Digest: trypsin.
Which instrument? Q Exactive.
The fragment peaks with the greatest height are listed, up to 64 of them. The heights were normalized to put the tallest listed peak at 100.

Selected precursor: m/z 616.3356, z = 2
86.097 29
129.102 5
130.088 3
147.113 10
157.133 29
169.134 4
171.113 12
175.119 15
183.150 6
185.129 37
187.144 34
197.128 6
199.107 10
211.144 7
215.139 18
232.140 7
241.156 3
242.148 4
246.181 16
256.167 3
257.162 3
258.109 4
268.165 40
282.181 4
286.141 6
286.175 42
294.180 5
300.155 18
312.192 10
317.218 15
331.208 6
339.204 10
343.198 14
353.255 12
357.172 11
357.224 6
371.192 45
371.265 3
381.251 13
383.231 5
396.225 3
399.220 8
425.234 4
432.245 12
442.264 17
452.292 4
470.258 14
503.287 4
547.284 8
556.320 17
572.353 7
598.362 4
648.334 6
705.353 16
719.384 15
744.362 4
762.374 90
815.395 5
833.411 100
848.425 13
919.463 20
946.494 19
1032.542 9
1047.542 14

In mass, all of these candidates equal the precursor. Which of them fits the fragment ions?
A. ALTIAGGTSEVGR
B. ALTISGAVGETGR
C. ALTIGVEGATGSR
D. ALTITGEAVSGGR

Choice A, ALTIAGGTSEVGR.

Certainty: 0.99
Assignments: L/I immonium (86.097), a2 (157.133), y1 (175.119), b2 (185.129), int. LT-CO (187.144), int. LT-H2O (197.128), int. LT (215.139), y2 (232.140), int. IAG (242.148), b3-H2O (268.165), int. EVG (286.141), b3 (286.175), y3 (331.208), int. TIAG (343.198), b4-H2O (381.251), y5 (547.284), y6 (648.334), y7 (705.353), y8-H2O (744.362), y8 (762.374), y9-H2O (815.395), y9 (833.411), y10 (946.494), y11 (1047.542)